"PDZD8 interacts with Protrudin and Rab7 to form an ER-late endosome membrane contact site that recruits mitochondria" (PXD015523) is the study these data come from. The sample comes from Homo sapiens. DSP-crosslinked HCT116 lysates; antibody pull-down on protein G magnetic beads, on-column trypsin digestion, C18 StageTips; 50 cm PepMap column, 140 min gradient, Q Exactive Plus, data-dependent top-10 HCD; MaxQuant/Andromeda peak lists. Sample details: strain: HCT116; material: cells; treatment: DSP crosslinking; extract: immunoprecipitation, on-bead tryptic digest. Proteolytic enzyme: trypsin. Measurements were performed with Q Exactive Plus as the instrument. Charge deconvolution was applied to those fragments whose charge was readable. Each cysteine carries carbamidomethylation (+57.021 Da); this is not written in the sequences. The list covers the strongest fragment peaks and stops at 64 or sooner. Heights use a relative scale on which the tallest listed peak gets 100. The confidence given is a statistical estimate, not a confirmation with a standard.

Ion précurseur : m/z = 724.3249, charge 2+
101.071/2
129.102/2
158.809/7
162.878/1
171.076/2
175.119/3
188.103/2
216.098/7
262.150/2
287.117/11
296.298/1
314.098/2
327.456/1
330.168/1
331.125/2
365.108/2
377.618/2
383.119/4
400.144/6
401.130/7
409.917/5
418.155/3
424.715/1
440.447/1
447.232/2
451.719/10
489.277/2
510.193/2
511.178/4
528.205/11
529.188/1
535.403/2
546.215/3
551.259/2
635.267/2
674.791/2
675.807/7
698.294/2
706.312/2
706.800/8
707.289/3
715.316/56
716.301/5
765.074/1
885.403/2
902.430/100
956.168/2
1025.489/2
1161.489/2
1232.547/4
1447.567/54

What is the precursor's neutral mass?
Neutral mass = 2 × (m/z − 1.00728) = 1446.635 Da.

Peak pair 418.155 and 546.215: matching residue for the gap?
A residue mass of 128.059, that of glutamine (Q), matches the observed gap of 128.060.

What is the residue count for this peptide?
13 residues.

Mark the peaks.
175.119 is y1 +R, 262.150 is y2 +S, 489.277 is y4 +NL, 902.430 is y8, 451.719 is y8++, 1232.547 is y11 +DSQ, 216.098 is b2 +QS, 331.125 is b3 +D, 418.155 is b4 +S, 546.215 is b5 +Q, 885.403 is y8-NH3, 314.098 is b3-NH3, 400.144 is b4-H2O, 401.130 is b4-NH3, 528.205 is b5-H2O, 529.188 is b5-NH3, 101.071 is a1, 188.103 is a2, 715.316 is parent-H2O++

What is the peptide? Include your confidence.
1. QSDSQPNSDNLSR [99%]

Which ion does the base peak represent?
Ion: y8. m/z: 902.430. Corresponds to the last 8 residues (PNSDNLSR), charge 1+.

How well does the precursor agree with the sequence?
The mass error is +1.2 ppm, as the calculated m/z is 724.3240.